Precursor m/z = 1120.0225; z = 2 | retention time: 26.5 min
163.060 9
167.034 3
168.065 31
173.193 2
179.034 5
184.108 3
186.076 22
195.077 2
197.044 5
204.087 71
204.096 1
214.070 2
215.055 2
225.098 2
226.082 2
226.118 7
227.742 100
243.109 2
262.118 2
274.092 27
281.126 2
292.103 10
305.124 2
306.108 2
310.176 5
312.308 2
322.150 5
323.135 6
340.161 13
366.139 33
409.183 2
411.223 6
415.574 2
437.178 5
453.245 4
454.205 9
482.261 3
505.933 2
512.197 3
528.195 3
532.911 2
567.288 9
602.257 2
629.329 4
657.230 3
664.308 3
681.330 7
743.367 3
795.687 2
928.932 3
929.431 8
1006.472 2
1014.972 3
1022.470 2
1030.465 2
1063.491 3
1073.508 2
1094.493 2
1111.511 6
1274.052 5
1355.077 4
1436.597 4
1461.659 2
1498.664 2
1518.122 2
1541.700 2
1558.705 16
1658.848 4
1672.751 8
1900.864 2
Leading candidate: NPQNINPSSSQNSQNFATYK, probability 0.99
Calculated monoisotopic mass: 2238.0301 Da | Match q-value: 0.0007 | Observed mass: 2238.030 Da
Fragment assignments: y14 at 1558.705, b3 at 340.161, b4 at 454.205, b5 at 567.288, y15 at 1672.751, b6 at 681.330, precursor-NH3++ at 1111.511, b3-NH3 at 323.135, y3 at 411.223, b4-NH3 at 437.178, b3-H2O at 322.150, y2 at 310.176, y5 at 629.329, internal-PQNI at 453.245, y4 at 482.261, y6 at 743.367, a2 at 184.108, b6-NH3 at 664.308, y13 at 1461.659, b2-NH3 at 195.077

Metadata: Digestion of the proteins employed trypsin. Which fragmentation method? HCD.